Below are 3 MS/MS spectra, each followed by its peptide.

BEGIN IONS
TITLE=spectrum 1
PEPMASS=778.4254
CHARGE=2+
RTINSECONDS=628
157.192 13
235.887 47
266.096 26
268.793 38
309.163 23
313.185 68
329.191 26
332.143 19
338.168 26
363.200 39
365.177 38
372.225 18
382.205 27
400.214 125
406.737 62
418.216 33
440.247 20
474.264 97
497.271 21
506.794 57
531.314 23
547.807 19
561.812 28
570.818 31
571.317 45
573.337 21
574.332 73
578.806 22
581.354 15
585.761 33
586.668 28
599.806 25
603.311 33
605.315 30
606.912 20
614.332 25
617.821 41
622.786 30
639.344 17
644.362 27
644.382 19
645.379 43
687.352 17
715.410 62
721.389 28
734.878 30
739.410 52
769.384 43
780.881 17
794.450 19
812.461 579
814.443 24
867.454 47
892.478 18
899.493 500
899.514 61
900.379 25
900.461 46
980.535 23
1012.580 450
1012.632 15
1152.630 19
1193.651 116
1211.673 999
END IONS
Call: AQLSPAAVEIGRTSR
ID confidence: 0.90
Fragment ions: b_3 at 313.185, y_3 at 363.200, a_4 at 372.225, b_4-H2O at 382.205, b_4 at 400.214, b_5 at 497.271, b_7 at 639.344, b_8-NH3 at 721.389, b_9 at 867.454, y_8-H2O at 899.514, b_10 at 980.535, b_12 at 1193.651

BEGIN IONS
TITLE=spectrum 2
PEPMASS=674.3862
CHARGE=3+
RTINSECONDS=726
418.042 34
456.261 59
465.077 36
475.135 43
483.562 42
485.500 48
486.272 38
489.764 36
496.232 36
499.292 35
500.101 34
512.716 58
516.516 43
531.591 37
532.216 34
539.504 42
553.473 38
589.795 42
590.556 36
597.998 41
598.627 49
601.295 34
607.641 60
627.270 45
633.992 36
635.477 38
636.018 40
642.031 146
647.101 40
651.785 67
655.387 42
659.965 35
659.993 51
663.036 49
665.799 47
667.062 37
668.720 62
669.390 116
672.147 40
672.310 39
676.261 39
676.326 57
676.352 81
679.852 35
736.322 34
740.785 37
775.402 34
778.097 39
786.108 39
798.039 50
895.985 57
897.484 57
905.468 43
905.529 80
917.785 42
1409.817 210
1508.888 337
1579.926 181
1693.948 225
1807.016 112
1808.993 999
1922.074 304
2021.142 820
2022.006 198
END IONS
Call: VLDNAVTQIRPLQQQGIK
ID confidence: 0.90
Fragment ions: y_8(2+) at 456.261, b_5-NH3 at 496.232, y_16-H2O(2+) at 895.985, y_12 at 1409.817, y_13 at 1508.888, y_14 at 1579.926, y_15 at 1693.948, y_16 at 1808.993, y_17 at 1922.074, parent at 2021.142

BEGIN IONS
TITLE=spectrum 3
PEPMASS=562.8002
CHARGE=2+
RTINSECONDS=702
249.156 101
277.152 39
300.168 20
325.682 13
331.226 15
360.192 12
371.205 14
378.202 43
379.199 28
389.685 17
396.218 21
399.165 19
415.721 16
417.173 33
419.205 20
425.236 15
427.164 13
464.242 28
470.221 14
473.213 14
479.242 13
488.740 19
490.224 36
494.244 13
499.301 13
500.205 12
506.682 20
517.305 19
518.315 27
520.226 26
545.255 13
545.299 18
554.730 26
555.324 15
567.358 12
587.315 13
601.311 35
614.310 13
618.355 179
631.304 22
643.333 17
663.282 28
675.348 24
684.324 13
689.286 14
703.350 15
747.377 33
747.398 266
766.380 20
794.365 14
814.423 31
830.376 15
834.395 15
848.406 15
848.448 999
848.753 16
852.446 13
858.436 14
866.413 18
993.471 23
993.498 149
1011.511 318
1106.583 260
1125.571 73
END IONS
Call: IYTETWLAK
ID confidence: 0.99
Fragment ions: a_2 at 249.156, b_2 at 277.152, WL internal at 300.168, y_3 at 331.226, b_3-H2O at 360.192, WLA internal at 371.205, b_3 at 378.202, ETW-H2O internal at 399.165, y_7-H2O(2+) at 415.721, ETW internal at 417.173, y_4-H2O at 499.301, y_4 at 517.305, y_5 at 618.355, y_6 at 747.398, b_6 at 794.365, y_7 at 848.448, y_8-H2O at 993.498, y_8 at 1011.511

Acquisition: The proteins underwent trypsin digestion. The spectra come from timsTOF Pro, and fragmentation was by CID.